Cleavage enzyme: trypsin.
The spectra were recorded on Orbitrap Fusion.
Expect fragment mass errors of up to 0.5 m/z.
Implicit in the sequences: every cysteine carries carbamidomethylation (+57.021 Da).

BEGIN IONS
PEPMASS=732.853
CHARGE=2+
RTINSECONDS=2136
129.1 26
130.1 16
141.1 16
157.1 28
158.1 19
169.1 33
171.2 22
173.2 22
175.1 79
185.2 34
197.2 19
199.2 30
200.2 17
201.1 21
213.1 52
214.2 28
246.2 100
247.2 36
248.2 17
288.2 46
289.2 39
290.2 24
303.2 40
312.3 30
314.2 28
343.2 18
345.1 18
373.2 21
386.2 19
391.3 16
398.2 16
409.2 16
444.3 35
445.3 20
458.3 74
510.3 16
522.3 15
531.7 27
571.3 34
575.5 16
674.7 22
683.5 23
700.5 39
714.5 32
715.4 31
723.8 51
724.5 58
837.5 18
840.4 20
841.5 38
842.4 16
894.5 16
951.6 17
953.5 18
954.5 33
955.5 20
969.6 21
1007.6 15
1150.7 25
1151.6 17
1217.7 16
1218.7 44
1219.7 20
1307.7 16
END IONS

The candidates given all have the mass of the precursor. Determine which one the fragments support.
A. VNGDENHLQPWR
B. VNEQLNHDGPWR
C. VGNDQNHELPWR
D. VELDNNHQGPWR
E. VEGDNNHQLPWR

C fits best. Tally of matched b and y ions: 6 for A, 6 for B, 11 for C, 6 for D and 6 for E.

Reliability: almost certain, 99%
Annotation: a(2) = 129.1; b(2) = 157.1; y(1) = 175.1; y(2)-H2O = 343.2; b(4) = 386.2; y(3) = 458.3; y(4) = 571.3; y(11) 2+ = 683.5; y(5) = 700.5; precursor-H2O 2+ = 723.8; y(6) = 837.5; b(8) = 894.5; y(7) = 951.6; b(9) = 1007.6